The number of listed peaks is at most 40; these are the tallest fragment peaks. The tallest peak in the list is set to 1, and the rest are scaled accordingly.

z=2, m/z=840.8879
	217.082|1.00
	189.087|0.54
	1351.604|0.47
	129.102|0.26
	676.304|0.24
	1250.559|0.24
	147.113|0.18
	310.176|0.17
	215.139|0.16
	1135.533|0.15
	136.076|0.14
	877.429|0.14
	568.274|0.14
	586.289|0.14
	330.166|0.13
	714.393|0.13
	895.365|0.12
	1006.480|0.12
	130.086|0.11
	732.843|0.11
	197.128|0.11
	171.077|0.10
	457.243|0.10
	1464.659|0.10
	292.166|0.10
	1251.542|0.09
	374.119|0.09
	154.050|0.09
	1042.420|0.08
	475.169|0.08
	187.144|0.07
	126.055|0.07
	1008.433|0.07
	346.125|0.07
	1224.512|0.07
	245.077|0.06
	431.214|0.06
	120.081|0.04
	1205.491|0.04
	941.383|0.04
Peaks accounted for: imm(F) = 120.081, y1-H2O = 129.102, y1-NH3 = 130.086, imm(Y) = 136.076, y1 = 147.113, internal-IT-CO = 187.144, a2 = 189.087, internal-IT-H2O = 197.128, internal-IT = 215.139, b2 = 217.082, internal-DE = 245.077, y2-H2O = 292.166, y2 = 310.176, b3 = 330.166, internal-TDE = 346.125, internal-DEE = 374.119, b4 = 431.214, y3 = 457.243, internal-TDEE = 475.169, y8(2+) = 568.274, y4 = 586.289, y10(2+) = 676.304, y5 = 714.393, y11(2+) = 732.843, y6 = 877.429, y7 = 1006.480, y8 = 1135.533, b10 = 1224.512, y9 = 1250.559, y10 = 1351.604
Assignment: SEITDEEYKEFYK (99%)
Chemical formula: C76H109N15O28
Explained intensity: 87%
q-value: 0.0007
From protein: Chaperone protein HtpG (htpG, P0A6Z5)
Location: 239-251
Organism: Escherichia coli
Observed mass: 1679.761 Da
Order not shown by the fragments: S1-E2

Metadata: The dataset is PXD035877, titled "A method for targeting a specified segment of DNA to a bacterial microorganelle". Sample origin: Escherichia coli. Proteins were proteolysed with trypsin. The fragmentation method was HCD.